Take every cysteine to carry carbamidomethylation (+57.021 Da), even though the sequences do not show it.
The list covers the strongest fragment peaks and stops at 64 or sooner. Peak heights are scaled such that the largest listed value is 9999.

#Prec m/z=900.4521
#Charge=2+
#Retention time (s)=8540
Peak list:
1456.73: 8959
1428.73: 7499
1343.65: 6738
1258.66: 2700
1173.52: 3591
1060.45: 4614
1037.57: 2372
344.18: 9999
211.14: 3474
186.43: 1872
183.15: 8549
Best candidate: RLWDVS[+27.9949]CDLLGLPID, 30%; or [+27.9949]-RLWDVSCDLLGLPID, 5%; or something unlisted, 65%
Too few site-determining ions to place the modification firmly.
Peak identities under the best match: 183.15 [int LP-CO], 211.14 [int LP], 344.18 [y3], 1060.45 [b8], 1173.52 [b9], 1343.65 [b11], 1428.73 [a12], 1456.73 [b12]

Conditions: The sample comes from Homo sapiens. Recorded for this sample: material: retinal pigment epithelium, organelle-enriched fraction; clinical group: no AMD (Minnesota Grading System stage 1). The peptides come from proteins digested with trypsin. Data were collected on Orbitrap Fusion Lumos.